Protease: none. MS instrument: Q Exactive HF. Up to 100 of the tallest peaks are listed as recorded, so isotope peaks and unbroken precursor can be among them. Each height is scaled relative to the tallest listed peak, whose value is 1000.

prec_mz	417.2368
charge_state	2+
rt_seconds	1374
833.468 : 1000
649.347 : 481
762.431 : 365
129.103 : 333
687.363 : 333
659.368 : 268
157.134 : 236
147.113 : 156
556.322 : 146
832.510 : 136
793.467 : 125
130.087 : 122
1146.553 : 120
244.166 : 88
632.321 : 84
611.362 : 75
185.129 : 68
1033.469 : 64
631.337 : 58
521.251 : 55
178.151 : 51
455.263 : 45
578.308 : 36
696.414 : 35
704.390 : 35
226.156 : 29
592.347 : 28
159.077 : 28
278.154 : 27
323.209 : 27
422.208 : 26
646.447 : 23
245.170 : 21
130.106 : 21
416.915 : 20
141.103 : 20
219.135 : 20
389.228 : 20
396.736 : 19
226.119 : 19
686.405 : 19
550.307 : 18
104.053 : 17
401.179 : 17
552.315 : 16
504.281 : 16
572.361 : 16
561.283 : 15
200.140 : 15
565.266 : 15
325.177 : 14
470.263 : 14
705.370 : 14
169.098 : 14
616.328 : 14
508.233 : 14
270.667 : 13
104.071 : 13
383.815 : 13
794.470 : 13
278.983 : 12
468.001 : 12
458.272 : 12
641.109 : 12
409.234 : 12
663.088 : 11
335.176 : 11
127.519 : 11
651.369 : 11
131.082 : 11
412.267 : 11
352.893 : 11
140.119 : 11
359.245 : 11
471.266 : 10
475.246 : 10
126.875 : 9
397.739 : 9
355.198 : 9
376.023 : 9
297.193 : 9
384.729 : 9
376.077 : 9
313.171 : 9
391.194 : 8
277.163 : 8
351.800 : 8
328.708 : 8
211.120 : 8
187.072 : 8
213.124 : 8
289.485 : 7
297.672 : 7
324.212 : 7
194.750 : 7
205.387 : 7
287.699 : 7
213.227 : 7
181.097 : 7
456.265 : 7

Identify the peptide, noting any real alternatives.
ALARSGMK [99%]

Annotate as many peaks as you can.
104.05 immonium M | 129.10 y1-H2O | 130.09 y1-NH3 | 130.11 y1-H2O iso1 | 147.11 y1 | 157.13 a2 | 185.13 b2 | 278.15 y2 | 325.18 y6^2 | 335.18 y3 | 412.27 b4 | 422.21 y4 | 556.32 b6 | 561.28 y5-NH3 | 578.31 y5 | 631.34 y6-H2O | 632.32 y6-NH3 | 649.35 y6 | 659.37 a7 | 687.36 b7 | 762.43 y7 | 833.47 precursor

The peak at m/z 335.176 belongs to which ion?
The ion observed at m/z 335.176 is y3. It represents the last 3 residues (GMK), charge 1+.